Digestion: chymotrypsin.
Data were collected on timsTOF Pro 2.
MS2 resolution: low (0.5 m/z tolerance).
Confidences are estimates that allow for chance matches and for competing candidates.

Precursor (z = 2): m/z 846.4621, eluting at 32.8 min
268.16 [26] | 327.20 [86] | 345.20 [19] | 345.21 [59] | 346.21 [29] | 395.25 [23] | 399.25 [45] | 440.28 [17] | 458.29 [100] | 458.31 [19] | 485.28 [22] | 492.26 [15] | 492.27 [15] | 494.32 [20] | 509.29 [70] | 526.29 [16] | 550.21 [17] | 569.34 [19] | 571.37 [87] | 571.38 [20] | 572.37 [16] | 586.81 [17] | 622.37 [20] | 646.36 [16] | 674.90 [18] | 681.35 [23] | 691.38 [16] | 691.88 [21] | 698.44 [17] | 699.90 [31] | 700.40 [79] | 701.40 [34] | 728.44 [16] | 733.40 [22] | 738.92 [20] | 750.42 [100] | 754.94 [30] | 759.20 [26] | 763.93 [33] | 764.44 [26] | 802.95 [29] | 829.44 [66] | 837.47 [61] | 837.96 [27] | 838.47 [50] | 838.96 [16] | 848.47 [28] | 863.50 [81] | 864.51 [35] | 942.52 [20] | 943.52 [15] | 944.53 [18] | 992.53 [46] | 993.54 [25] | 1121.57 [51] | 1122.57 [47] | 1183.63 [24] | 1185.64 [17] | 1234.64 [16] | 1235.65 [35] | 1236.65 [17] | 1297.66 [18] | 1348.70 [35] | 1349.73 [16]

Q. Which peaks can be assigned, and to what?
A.
b4 458.29
y6 750.42
b5 571.37
b3-H2O 327.20
y7 863.50
b6 700.40
y4 509.29
b7 829.44
prec-H2O^2 837.47
b3 345.21
y9 1121.57
y8 992.53
y7 iso1 864.51
b6 iso1 701.40
b13^2 763.93
b12^2 699.90
y13^2 802.95
y8 iso1 993.54
b10 1183.63
y3 395.25
y6-NH3 733.40
y5 622.37
y12^2 738.92
b8 942.52
b11 1297.66
b4-H2O 440.28
y10 1234.64
y4-NH3 492.27

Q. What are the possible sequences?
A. SKEILEELQLNTKF
Posterior probability: 0.99

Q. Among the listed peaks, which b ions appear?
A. b3, b4, b5, b6, b7, b8, b10, b11, b12 and b13.

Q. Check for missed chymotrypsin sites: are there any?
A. Yes: after L5, L8 and L10 (3 in all).